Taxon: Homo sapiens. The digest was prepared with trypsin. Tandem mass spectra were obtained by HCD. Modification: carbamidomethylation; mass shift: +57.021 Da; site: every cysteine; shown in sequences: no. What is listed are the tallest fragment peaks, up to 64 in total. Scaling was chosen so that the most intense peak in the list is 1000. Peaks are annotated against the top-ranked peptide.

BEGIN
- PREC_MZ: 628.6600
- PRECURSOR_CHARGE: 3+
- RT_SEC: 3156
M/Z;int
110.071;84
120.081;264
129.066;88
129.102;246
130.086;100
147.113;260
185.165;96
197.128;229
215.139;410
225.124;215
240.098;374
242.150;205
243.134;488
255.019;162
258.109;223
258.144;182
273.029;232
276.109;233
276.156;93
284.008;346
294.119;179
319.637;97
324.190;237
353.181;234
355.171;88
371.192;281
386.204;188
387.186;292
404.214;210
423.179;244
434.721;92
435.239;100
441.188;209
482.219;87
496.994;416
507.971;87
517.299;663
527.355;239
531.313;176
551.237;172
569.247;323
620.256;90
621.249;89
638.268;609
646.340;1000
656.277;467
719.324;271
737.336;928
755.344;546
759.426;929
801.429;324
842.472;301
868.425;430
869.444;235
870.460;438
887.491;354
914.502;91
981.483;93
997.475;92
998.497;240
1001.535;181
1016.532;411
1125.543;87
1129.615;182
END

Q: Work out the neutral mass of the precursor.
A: 1882.958 Da. Working: subtract the proton mass 1.00728 from the m/z, then multiply by 3.

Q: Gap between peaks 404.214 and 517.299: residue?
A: That is a gap of 113.085, so it matches leucine or isoleucine (L/I) (residue mass 113.084).

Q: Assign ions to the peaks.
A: 646.340 (y5), 759.426 (y6), 737.336 (b6-H2O), 517.299 (y4), 638.268 (b5-H2O), 755.344 (b6), 243.134 (internal LE), 656.277 (b5), 870.460 (y7-NH3), 868.425 (b7), 1016.532 (y8), 215.139 (internal LE-CO), 240.098 (internal EQ-H2O), 887.491 (y7), 569.247 (b4), 387.186 (y3-NH3), 371.192 (internal LEQ), 120.081 (immonium F), 147.113 (y1), 129.102 (y1-H2O), 423.179 (b3-H2O), 998.497 (y8-H2O), 353.181 (internal LEQ-H2O), 276.109 (b2-H2O), 258.109 (internal EQ), 225.124 (internal LE-H2O), 404.214 (y3), 441.188 (b3), 242.150 (internal QL), 386.204 (y3-H2O), 1129.615 (y9), 258.144 (y2-H2O), 294.119 (b2), 551.237 (b4-H2O), 435.239 (y7-H2O^2+), 130.086 (y1-NH3), 319.637 (b5-H2O^2+), 276.156 (y2), 434.721 (b7^2+), 997.475 (b8), 129.066 (a1), 1125.543 (b9), 110.071 (immonium H)

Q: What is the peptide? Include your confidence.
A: [+42.0106]-NHFQSVLEQLELQEK (high)

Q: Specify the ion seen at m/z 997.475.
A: The ion b8 accounts for m/z 997.475: the first 8 residues (NHFQSVLE), charge 1+.

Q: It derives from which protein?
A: Transcription initiation factor TFIID subunit 7-like (TAF7L, Q5H9L4), residues 429 to 443.